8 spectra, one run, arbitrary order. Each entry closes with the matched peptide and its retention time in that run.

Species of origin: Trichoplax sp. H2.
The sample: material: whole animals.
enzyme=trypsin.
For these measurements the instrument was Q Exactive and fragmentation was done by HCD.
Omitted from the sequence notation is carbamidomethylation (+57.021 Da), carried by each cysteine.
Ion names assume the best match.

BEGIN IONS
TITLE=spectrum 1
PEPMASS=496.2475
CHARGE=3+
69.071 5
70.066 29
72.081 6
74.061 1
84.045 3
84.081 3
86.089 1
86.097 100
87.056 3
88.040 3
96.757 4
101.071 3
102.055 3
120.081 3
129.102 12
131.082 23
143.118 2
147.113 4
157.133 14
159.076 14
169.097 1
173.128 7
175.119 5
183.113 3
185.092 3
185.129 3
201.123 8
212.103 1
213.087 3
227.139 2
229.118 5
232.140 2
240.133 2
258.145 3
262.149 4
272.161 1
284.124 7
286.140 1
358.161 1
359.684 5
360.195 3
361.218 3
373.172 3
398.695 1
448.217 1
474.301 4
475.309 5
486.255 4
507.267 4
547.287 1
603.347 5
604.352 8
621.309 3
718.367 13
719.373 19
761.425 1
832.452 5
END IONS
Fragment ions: Imm-P = 70.066 | Imm-Q-NH3 = 84.045 | Imm-L/I = 86.097 | Imm-N = 87.056 | Imm-D = 88.040 | Imm-Q = 101.071 | Imm-F = 120.081 | int(PA) = 169.097 | a2 = 173.128 | y1 = 175.119 | b2-H2O = 183.113 | int(DP-CO) = 185.092 | b2 = 201.123 | int(PN) = 212.103 | int(DP) = 213.087 | int(LD) = 229.118 | y2 = 232.140 | b3-H2O = 240.133 | b3 = 258.145 | int(DPA) = 284.124 | int(GLD) = 286.140 | y6++ = 359.684 | y3 = 360.195 | int(SGLD) = 373.172 | b5 = 486.255 | y4 = 507.267 | y5 = 621.309 | y6 = 718.367
Putative peptide: ISGLDPADPNFQGR, 99%
Further peaks fit a co-eluting peptide: SAIDEIVSR (2+, m/z 495.27): b2 = 159.076 | y2 = 262.149 | b3 = 272.161 | y3 = 361.218 | y4 = 474.301 | y5 = 603.347
Elution time: 310.2 minutes

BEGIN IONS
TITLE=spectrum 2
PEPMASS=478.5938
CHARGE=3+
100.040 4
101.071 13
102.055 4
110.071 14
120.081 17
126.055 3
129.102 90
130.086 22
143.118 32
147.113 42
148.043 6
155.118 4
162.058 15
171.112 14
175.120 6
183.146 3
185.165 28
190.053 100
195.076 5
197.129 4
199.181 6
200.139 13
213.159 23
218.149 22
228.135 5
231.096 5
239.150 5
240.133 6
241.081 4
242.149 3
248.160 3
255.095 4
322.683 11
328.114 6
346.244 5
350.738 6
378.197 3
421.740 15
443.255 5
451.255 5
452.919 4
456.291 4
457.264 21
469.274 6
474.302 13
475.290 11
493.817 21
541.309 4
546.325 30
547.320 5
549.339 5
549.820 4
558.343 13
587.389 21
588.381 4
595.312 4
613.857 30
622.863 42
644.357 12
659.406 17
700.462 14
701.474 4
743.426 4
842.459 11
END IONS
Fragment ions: Imm-Q = 101.071 | Imm-E = 102.055 | y1-H2O = 129.102 | y1-NH3 = 130.086 | y1 = 147.113 | a1 = 162.058 | b1 = 190.053 | y2-H2O = 200.139 | y2 = 218.149 | int(IQ) = 242.149 | b2-CH4SO = 255.095 | y3 = 346.244 | y6++ = 350.738 | y4-H2O = 456.291 | y4 = 474.302 | y9++ = 493.817 | y10-H2O++ = 549.339 | y10++ = 558.343 | y5 = 587.389 | y11-H2O++ = 613.857 | y11++ = 622.863 | y6 = 700.462
Putative peptide: [+42.0106]-M[+15.9949]EESAKLIQKAK, 99%
Elution time: 319.9 minutes

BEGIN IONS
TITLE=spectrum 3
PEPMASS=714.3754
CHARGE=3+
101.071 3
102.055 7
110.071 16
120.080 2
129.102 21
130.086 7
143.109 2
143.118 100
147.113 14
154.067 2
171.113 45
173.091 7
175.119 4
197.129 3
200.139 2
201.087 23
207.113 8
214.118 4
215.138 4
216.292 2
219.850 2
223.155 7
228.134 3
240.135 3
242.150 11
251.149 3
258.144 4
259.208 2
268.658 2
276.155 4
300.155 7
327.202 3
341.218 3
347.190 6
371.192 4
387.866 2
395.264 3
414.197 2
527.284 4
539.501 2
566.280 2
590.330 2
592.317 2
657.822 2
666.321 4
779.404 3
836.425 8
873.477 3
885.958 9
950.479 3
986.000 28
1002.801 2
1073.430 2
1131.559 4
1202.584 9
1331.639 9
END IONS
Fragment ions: Imm-Q = 101.071 | Imm-E = 102.055 | y1-H2O = 129.102 | y1-NH3 = 130.086 | a2 = 143.118 | y1 = 147.113 | b2 = 171.113 | int(AE-CO) = 173.091 | int(NL-CO) = 200.139 | int(AE) = 201.087 | int(VN) = 214.118 | int(NL) = 228.134 | b3 = 242.150 | y2-H2O = 258.144 | y2 = 276.155 | int(VAE) = 300.155 | int(VNL) = 327.202 | int(NLI) = 341.218 | y3 = 347.190 | b4 = 371.192 | int(AEVN) = 414.197 | y9++ = 566.280 | y11++ = 666.321 | y13++ = 779.404 | y14++ = 836.425 | y7 = 873.477 | y15++ = 885.958 | y16++ = 950.479 | y17++ = 986.000 | y9 = 1131.559 | y10 = 1202.584 | y11 = 1331.639
Putative peptide: AVAEVNLIEAEEQRELAEK, 99%
Elution time: 374.6 minutes

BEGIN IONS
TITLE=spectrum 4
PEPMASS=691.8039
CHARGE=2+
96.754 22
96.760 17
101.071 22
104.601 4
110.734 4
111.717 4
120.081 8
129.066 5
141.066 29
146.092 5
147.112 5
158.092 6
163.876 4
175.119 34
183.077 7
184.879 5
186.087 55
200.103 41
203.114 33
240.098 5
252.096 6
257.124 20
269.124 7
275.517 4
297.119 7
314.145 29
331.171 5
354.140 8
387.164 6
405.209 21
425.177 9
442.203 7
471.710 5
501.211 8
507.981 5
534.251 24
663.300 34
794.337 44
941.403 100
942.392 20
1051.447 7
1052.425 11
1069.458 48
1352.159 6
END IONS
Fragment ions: Imm-Q = 101.071 | Imm-F = 120.081 | int(GA) = 129.066 | a3 = 158.092 | y1 = 175.119 | b3 = 186.087 | int(AQ) = 200.103 | int(QQ) = 257.124 | b4-NH3 = 297.119 | b4 = 314.145 | y3 = 405.209 | b5-NH3 = 425.177 | b5 = 442.203 | y4 = 534.251 | y5 = 663.300 | y6 = 794.337 | y7 = 941.403 | y8-H2O = 1051.447 | y8-NH3 = 1052.425 | y8 = 1069.458
Putative peptide: GGAQQFMEETER, 99%
Elution time: 302.2 minutes

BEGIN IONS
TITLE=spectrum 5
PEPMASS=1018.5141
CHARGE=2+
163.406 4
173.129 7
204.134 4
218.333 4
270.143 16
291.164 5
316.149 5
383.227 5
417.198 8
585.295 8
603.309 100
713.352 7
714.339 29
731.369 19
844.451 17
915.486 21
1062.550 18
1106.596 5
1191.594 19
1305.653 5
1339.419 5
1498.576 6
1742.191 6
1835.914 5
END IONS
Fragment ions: a2 = 173.129 | y2 = 204.134 | b3-H2O = 270.143 | y3 = 291.164 | int(SLD) = 316.149 | b4-H2O = 383.227 | int(TSLD) = 417.198 | b6-H2O = 585.295 | b6 = 603.309 | y7-H2O = 713.352 | b7-H2O = 714.339 | y7 = 731.369 | y8 = 844.451 | y9 = 915.486 | y10 = 1062.550 | y11 = 1191.594 | b12 = 1305.653 | y17 = 1835.914
Putative peptide: VTSLDSELEFAIQPNTSGK, 99%
Elution time: 368.2 minutes

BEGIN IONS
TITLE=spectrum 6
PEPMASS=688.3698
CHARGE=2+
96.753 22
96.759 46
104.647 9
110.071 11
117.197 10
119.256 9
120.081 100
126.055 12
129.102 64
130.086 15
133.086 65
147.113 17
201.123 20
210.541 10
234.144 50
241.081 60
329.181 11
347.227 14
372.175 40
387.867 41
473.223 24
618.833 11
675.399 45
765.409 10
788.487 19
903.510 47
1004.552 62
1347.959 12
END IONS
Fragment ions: y1-H2O = 129.102 | y1-NH3 = 130.086 | y1 = 147.113 | int(LS) = 201.123 | y2 = 234.144 | b2-H2O = 241.081 | int(ITN) = 329.181 | y3 = 347.227 | b3 = 372.175 | b4 = 473.223 | y6 = 675.399 | y7 = 788.487 | y8 = 903.510 | y9 = 1004.552
Putative peptide: [+42.0106]-TDLTDITNLLSK, 99%
Elution time: 399.9 minutes

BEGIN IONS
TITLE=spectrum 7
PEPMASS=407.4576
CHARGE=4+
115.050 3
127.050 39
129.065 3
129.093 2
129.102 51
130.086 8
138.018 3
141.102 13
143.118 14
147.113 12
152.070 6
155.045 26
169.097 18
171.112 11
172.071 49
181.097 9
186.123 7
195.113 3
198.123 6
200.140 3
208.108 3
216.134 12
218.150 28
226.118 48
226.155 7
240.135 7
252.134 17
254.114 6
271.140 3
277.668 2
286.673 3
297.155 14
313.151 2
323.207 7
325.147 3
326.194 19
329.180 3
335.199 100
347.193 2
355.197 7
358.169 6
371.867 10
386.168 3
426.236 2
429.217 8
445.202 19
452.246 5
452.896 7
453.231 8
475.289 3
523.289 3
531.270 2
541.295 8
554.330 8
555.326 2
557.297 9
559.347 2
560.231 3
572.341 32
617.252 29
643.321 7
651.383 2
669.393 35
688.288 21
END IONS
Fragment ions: int(AG) = 129.065 | y1-H2O = 129.102 | y1-NH3 = 130.086 | int(VA-CO) = 143.118 | y1 = 147.113 | b2-NH3 = 155.045 | int(VA) = 171.112 | b2 = 172.071 | int(PP) = 195.113 | int(SK-H2O) = 198.123 | y2-H2O = 200.140 | int(SK) = 216.134 | y2 = 218.150 | int(PK) = 226.155 | b3-NH3 = 254.114 | b3 = 271.140 | y5-H2O++ = 277.668 | y5++ = 286.673 | int(PPK) = 323.207 | b4-NH3 = 325.147 | y6-H2O++ = 326.194 | y3-H2O = 329.180 | y6++ = 335.199 | y3 = 347.193 | int(PKE) = 355.197 | int(KND) = 358.169 | y10+++ = 371.867 | int(PKEA) = 426.236 | y12+++ = 429.217 | int(DSKN) = 445.202 | y13+++ = 452.896 | y13+++ isotope = 453.231 | y4 = 475.289 | int(PPKEA) = 523.289 | y5-H2O = 554.330 | y10++ = 557.297 | y5 = 572.341 | y12++ = 643.321 | y6-H2O = 651.383 | y6 = 669.393
Putative peptide: GNVAGDSKNDPPKEAK, 99%
Elution time: 312.0 minutes

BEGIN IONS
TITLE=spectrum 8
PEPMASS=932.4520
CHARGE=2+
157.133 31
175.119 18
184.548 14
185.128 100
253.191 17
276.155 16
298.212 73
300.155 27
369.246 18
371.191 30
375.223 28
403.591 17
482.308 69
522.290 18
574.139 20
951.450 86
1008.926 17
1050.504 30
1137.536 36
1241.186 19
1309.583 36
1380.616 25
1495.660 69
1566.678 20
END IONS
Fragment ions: a2 = 157.133 | b2 = 185.128 | y2 = 276.155 | b3 = 298.212 | int(LAD) = 300.155 | b4 = 369.246 | int(ALAD) = 371.191 | y3 = 375.223 | y4 = 522.290 | y8 = 951.450 | y9 = 1050.504 | y10 = 1137.536 | y12 = 1309.583 | y13 = 1380.616 | y14 = 1495.660 | y15 = 1566.678
Putative peptide: LALADAGDSVEDANFVEK, 99%
Elution time: 338.0 minutes